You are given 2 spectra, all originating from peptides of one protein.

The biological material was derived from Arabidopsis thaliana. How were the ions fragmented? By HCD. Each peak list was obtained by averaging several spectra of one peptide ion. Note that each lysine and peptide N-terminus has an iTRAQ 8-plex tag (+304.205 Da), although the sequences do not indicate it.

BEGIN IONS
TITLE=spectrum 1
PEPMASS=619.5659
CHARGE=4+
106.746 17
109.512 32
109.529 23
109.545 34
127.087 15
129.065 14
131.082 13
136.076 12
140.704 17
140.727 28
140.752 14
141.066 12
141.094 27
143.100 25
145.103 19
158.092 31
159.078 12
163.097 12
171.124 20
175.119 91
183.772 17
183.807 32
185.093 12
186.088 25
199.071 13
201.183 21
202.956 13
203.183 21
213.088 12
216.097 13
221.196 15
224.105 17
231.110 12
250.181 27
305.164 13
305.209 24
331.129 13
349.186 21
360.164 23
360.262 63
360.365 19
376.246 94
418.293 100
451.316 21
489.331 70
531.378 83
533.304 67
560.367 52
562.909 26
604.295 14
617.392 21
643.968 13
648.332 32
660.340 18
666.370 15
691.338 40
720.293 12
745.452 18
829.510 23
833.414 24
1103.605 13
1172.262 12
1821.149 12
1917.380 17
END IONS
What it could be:
1) ALAGQTNESFFTANADALSSR | confident
Fragment annotation: 158.09 = y1-NH3, 175.12 = y1, 305.21 = intact tag, 331.13 = internal NES, 349.19 = y3, 376.25 = b1, 489.33 = b2, 533.30 = y5, 560.37 = b3, 617.39 = b4, 648.33 = y6, 745.45 = b5, 833.41 = y8

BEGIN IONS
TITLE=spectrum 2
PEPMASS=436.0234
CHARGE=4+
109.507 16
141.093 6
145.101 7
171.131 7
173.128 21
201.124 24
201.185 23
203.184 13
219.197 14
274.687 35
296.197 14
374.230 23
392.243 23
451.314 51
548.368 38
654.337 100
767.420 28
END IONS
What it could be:
1) SFDLLSLLPK | confident
Fragment annotation: 173.13 = internal LS-CO, 201.12 = internal LS, 274.69 = y2++, 392.24 = b1, 451.31 = y1, 548.37 = y2, 654.34 = b3, 767.42 = b4

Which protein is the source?
5-methyltetrahydropteroyltriglutamate--homocysteine methyltransferase 2 (MS2, Q9SRV5).

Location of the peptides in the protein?
SFDLLSLLPK (174-183), ALAGQTNESFFTANADALSSR (367-387).

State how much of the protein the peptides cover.
The sequence coverage is 31 of 765 residues, equal to 4%.